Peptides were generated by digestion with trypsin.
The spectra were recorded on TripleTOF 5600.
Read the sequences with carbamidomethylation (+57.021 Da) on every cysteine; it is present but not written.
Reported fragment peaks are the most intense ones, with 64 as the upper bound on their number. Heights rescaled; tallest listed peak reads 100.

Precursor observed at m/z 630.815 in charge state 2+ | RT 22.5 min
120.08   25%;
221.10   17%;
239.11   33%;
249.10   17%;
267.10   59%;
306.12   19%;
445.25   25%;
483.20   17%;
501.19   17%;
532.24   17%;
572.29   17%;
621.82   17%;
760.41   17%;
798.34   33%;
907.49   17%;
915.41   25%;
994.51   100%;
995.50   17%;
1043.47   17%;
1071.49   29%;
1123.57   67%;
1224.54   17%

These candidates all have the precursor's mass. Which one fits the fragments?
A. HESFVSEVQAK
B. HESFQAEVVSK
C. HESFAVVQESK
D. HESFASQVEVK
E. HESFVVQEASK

Candidate A: HESFVSEVQAK.

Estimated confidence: 99%
Peak labels:
994.51 y9
1123.57 y10
267.10 b2
239.11 a2
798.34 b7-H2O
120.08 imm F
445.25 y8-H2O²⁺
915.41 b8
249.10 b2-H2O
483.20 b4-H2O
621.82 precursor-H2O²⁺
760.41 y7
907.49 y8
1043.47 b9